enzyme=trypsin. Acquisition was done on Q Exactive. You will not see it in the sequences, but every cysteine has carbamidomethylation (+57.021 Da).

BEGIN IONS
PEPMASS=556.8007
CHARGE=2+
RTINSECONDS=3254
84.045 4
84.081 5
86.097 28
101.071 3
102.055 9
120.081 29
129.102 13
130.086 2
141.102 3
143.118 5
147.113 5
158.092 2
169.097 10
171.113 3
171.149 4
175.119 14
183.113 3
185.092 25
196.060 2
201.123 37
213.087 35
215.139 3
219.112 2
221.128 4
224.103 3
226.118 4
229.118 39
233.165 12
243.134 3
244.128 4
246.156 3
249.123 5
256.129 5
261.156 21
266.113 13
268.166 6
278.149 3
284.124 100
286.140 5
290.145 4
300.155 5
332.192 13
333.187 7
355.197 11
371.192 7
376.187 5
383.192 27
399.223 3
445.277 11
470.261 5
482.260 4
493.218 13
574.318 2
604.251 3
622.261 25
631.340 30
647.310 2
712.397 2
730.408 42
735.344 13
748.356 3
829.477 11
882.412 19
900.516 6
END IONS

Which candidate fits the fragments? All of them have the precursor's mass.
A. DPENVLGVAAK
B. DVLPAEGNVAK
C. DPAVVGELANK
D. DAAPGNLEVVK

C, namely DPAVVGELANK. Per candidate, the matched b and y ions number 4 for A, 1 for B, 13 for C and 1 for D.

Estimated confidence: almost certain
Matched peaks: immonium E-H2O 84.045, immonium K-NH3 84.081, immonium L/I 86.097, immonium E 102.055, y1-H2O 129.102, y1-NH3 130.086, internal PA-CO 141.102, internal AV-CO 143.118, y1 147.113, internal PA 169.097, internal AV 171.113, a2 185.092, b2 213.087, internal EL-CO 215.139, internal EL 243.134, y2-NH3 244.128, a3 256.129, y2 261.156, b3-H2O 266.113, internal PAV 268.166, b3 284.124, internal VGE 286.140, internal GEL 300.155, y3 332.192, a4 355.197, internal GELA 371.192, b4 383.192, internal VGEL 399.223, y4 445.277, b5 482.260, y5 574.318, y6 631.340, y7-H2O 712.397, y7 730.408, y8 829.477, y9 900.516